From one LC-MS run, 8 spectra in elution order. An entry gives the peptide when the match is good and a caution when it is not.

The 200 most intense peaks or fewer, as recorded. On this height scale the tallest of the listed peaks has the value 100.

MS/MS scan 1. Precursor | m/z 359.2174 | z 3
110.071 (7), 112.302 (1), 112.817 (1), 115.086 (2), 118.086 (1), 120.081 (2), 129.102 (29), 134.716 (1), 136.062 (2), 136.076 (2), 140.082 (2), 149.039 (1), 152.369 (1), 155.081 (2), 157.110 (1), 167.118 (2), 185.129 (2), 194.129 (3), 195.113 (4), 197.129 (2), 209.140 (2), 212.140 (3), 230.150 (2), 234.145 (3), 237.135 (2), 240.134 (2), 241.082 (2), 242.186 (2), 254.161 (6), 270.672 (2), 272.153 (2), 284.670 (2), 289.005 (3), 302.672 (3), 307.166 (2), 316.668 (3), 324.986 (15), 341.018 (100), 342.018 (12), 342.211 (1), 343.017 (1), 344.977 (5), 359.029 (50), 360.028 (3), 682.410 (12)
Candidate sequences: no reliable match

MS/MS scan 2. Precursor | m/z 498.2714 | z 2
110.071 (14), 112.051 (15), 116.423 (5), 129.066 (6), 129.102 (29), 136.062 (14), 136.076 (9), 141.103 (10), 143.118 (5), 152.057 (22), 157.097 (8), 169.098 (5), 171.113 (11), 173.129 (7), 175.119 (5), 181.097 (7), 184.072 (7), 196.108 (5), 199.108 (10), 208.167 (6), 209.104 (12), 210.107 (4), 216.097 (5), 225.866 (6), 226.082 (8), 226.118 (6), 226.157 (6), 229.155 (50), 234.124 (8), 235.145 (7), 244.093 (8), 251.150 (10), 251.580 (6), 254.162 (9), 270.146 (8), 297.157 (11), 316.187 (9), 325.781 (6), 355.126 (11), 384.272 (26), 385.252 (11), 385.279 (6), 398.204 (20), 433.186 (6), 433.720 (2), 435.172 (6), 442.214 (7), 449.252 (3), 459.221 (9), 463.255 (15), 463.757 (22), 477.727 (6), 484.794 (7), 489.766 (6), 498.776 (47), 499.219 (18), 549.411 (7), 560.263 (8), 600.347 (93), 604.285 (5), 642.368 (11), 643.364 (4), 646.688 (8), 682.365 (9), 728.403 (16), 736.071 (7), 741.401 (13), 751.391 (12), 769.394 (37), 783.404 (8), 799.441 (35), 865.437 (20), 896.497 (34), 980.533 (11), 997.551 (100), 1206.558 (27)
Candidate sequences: no confident match

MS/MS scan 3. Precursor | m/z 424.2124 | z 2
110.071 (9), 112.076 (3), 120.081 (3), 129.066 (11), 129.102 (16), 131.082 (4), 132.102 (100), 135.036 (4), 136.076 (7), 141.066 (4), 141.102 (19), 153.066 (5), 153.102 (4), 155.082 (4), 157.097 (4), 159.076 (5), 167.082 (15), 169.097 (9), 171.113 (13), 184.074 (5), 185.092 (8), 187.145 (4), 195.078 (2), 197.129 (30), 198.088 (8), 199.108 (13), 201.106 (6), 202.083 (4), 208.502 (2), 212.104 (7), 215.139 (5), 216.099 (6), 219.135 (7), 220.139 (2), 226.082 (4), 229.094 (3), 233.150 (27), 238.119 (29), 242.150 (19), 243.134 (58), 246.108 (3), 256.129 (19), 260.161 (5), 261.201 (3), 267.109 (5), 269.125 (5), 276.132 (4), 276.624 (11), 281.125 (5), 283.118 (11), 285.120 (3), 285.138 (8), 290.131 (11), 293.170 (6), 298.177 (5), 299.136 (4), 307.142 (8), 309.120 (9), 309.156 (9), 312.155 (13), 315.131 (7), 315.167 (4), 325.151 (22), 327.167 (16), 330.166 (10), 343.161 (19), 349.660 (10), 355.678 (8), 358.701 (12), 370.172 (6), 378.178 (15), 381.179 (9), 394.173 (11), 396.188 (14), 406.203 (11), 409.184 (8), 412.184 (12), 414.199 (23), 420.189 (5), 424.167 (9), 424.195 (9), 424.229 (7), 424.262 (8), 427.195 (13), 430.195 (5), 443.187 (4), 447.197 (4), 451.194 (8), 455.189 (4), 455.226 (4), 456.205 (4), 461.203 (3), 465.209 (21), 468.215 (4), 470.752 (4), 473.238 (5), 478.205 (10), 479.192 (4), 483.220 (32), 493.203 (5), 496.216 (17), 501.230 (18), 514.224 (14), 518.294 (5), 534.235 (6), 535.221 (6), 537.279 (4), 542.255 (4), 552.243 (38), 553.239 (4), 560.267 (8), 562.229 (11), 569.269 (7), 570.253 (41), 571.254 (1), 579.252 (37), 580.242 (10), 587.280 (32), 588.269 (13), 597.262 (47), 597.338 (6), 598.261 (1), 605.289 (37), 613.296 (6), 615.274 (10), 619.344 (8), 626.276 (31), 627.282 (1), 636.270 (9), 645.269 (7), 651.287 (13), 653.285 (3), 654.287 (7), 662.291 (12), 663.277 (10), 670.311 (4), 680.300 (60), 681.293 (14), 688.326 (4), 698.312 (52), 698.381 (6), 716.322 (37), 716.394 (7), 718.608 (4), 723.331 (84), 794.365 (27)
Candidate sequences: {"APSASSSQL": "98%"}
Explained peaks: 132.102 (y(1)); 243.134 (y(2)-NH3); 698.312 (b(8)-H2O); 570.253 (b(7)-H2O); 716.322 (b(8)); 483.220 (b(6)-H2O); 238.119 (b(3)-H2O); 414.199 (b(5)); 256.129 (b(3)); 343.161 (int(PSAS)); 141.102 (a(2)); 242.150 (y(2)-H2O); 501.230 (b(6)); 327.167 (b(4)); 396.188 (b(5)-H2O); 330.166 (y(3)-NH3); 169.097 (b(2)); 309.156 (b(4)-H2O); 473.238 (a(6)); 430.195 (int(PSASS)); 260.161 (y(2)); 688.326 (a(8)); 246.108 (int(SAS)); 571.254 (b(7)-H2O M+1)

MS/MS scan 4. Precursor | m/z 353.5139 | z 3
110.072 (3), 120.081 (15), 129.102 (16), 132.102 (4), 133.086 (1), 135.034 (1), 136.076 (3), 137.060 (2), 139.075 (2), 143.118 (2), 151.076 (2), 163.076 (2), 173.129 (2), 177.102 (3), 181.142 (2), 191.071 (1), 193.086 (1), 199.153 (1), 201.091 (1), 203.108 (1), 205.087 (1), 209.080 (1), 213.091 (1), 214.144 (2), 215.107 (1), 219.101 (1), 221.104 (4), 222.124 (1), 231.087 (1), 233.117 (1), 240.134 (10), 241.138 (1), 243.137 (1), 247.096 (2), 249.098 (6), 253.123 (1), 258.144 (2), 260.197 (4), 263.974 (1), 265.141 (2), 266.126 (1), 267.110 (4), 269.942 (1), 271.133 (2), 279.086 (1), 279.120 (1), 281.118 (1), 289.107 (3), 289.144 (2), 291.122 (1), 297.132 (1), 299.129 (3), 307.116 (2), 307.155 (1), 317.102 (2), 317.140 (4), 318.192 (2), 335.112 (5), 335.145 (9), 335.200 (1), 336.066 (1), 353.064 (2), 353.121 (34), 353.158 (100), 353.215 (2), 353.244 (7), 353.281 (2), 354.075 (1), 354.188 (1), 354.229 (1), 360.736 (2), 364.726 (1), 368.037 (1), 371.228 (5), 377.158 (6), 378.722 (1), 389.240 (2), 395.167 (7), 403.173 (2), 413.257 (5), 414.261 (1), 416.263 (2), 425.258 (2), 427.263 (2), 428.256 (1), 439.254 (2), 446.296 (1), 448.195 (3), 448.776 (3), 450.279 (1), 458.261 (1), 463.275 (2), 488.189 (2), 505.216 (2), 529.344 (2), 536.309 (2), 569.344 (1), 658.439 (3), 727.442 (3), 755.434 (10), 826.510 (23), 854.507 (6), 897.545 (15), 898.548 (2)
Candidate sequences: {"EHQAGFEKL": "98%"}
Explained peaks: 120.081 (immonium F); 395.167 (b(3)); 249.098 (b(2)-H2O); 377.158 (b(3)-H2O); 371.228 (y(3)-H2O); 267.110 (b(2)); 132.102 (y(1)); 260.197 (y(2)); 110.072 (immonium H); 448.195 (b(4)-H2O); 389.240 (y(3)); 536.309 (y(4)); 505.216 (b(5)-H2O)

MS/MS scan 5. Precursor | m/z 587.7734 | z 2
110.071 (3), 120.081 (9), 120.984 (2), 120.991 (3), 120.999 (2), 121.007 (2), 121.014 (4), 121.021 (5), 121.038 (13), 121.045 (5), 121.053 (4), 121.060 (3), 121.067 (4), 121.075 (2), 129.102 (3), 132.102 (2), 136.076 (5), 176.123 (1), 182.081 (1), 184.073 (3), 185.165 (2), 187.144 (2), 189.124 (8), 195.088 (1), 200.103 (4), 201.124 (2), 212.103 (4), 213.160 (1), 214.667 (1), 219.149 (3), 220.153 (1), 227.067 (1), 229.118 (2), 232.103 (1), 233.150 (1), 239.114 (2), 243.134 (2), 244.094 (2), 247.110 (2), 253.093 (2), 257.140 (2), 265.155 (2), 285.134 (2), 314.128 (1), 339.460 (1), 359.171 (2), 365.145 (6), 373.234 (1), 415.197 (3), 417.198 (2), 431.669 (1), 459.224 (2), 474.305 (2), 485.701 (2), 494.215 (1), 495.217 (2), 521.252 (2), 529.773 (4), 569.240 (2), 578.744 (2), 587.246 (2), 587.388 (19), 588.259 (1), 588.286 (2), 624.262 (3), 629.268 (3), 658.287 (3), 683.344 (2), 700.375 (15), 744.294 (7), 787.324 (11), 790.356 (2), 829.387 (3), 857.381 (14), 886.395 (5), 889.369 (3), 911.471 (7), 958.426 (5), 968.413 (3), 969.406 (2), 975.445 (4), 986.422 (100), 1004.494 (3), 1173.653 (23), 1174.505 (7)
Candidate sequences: {"AQYEHDLEVA": "95%"}
Explained peaks: 986.422 (b(8)); 857.381 (b(7)); 189.124 (y(2)); 744.294 (b(6)); 958.426 (a(8)); 136.076 (immonium Y); 200.103 (b(2)); 975.445 (y(8)); 829.387 (a(7)); 110.071 (immonium H); 629.268 (b(5)); 968.413 (b(8)-H2O); 495.217 (int(EHDL))

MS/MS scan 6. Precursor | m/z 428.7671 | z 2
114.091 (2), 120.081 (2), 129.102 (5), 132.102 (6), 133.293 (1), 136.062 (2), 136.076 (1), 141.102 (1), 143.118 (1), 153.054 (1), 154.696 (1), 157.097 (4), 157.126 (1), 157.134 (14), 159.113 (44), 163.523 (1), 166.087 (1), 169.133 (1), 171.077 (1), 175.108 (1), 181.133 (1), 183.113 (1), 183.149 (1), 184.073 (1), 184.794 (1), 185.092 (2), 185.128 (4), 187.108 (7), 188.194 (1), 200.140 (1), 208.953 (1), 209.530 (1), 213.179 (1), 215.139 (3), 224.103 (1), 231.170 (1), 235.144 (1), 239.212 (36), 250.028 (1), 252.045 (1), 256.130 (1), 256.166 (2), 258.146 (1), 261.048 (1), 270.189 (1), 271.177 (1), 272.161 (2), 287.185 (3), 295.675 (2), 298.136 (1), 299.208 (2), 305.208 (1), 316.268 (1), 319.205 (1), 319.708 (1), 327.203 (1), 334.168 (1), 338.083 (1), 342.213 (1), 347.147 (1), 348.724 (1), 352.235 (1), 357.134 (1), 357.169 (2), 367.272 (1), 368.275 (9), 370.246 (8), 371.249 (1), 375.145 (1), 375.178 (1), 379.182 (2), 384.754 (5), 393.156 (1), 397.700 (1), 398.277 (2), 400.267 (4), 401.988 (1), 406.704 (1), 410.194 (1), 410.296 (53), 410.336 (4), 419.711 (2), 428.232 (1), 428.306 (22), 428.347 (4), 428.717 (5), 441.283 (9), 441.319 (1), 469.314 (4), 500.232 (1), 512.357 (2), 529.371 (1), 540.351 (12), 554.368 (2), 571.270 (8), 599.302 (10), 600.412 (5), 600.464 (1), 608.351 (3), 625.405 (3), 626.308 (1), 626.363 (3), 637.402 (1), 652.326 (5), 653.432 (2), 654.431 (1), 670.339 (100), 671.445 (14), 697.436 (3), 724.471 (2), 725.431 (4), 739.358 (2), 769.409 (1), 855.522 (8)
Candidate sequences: {"KAAAVLGNL": "50%"}
Explained peaks: 441.283 (b(5)); 132.102 (y(1)); 725.431 (b(8)); 697.436 (a(8)); 114.091 (y(1)-H2O); 554.368 (b(6)); 200.140 (b(2)); 271.177 (b(3)); 342.213 (b(4)); 183.113 (b(2)-NH3)

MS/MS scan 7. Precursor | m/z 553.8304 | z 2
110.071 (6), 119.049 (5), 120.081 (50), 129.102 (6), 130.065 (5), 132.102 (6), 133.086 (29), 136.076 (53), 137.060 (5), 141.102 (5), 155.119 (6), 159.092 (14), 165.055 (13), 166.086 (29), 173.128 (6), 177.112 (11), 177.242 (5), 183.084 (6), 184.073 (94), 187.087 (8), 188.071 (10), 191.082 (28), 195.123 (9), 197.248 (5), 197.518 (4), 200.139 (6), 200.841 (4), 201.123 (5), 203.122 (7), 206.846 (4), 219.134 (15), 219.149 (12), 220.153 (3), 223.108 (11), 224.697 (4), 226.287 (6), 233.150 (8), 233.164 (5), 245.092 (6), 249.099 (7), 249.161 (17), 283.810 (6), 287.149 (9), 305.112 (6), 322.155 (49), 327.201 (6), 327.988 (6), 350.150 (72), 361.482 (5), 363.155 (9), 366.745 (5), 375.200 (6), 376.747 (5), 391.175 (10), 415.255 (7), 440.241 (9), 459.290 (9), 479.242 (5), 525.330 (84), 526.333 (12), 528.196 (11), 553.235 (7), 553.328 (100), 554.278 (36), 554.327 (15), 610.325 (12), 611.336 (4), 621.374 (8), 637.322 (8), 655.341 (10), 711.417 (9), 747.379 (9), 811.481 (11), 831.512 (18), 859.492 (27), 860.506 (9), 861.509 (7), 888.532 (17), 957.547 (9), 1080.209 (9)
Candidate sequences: unknown

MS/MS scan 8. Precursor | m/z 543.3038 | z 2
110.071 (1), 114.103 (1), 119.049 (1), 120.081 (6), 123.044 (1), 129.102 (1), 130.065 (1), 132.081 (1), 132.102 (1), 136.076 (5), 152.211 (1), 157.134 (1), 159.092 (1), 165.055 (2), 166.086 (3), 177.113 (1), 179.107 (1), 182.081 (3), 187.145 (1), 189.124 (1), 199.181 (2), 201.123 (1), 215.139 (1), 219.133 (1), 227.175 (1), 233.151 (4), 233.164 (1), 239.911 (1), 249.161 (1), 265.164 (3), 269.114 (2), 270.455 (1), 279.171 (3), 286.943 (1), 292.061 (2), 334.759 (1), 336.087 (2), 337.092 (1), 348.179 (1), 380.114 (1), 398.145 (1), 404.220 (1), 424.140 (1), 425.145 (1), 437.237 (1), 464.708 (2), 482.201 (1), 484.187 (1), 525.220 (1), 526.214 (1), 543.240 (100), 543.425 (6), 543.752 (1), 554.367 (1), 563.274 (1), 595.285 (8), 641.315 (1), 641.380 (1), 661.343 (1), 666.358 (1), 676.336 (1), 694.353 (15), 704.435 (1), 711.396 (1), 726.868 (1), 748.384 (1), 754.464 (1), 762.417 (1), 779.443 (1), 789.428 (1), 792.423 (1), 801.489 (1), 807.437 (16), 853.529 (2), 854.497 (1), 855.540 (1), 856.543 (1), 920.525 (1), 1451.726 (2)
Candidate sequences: {"HTDQLVLIF": "90%"}
Explained peaks: 807.437 (b(7)); 694.353 (b(6)); 595.285 (b(5)); 120.081 (immonium F); 166.086 (y(1)); 279.171 (y(2)); 199.181 (int(LI-CO)); 920.525 (b(8)); 779.443 (a(7)); 110.071 (immonium H); 482.201 (b(4)); 227.175 (int(LI)); 666.358 (a(6)); 789.428 (b(7)-H2O); 676.336 (b(6)-H2O); 404.220 (b(7)++)

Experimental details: This sample is of Homo sapiens origin. Recorded for this sample: material: primary tumor tissue (colon); clinical group: colorectal adenocarcinoma; extract: HLA class I peptides (W6/32 immunoprecipitation). No protease step here; the peptides were measured undigested. For these measurements the instrument was Orbitrap Ascend.